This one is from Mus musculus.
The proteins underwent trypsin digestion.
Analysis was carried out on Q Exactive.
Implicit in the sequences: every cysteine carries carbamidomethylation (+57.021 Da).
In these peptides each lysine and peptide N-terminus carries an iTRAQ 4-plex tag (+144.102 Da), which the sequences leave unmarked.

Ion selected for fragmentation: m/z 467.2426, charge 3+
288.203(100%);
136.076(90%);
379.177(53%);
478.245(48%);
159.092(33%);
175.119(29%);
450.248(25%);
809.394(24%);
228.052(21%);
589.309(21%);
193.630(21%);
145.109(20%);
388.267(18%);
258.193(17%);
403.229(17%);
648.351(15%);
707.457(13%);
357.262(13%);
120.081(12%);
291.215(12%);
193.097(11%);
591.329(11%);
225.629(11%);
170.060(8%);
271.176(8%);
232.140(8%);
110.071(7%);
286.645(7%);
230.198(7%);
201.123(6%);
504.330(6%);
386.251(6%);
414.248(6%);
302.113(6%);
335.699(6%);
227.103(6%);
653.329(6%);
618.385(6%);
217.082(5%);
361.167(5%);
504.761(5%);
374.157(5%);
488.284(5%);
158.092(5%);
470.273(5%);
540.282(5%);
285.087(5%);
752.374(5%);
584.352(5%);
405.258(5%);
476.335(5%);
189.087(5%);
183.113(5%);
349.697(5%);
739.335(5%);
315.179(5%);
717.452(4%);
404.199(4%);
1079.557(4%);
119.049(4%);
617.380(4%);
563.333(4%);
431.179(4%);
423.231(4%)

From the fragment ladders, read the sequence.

Precursor neutral mass is 1398.706 Da (m/z 467.2426, charge state 3+).

y series from the C-terminal end, starting value H2O + H+ (19.018):
y1 175.119: +156.101 = R
y2 288.203: +113.084 = L/I
y3 403.229: +115.026 = D
y4 589.309: +186.080 = W
y5 752.374: +163.065 = Y
y6 809.394: +57.020 = G
Going from the last y ion to the whole peptide (MH+): 590.32 = a stretch that the mass alone does not identify

We read the b series from the N-terminus, starting from a proton (1.007):
b1 232.140: +231.133 = S with the terminal +144.10
b2 379.177: +147.037 = M(+15.99)
b3 478.245: +99.068 = V
b4 591.329: +113.084 = L/I
b5 648.351: +57.022 = G

The peptide matched here is SM(ox)VLGYWDIR; its mass is calculated as 1398.709 Da. The ladders do not distinguish L from I.

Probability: 99%
Matched peaks: 175.119 y1; 288.203 y2; 403.229 y3; 589.309 y4; 752.374 y5; 809.394 y6; 232.140 b1; 379.177 b2; 478.245 b3; 591.329 b4; 648.351 b5; 158.092 y1-NH3; 271.176 y2-NH3; 286.645 y4-NH3²⁺; 315.179 b2-CH4SO; 361.167 b2-H2O; 414.248 b3-CH4SO; 584.352 b5-CH4SO; 450.248 a3; 563.333 a4; 302.113 internal WD; 136.076 imm. Y; 159.092 imm. W; 145.109 tag ion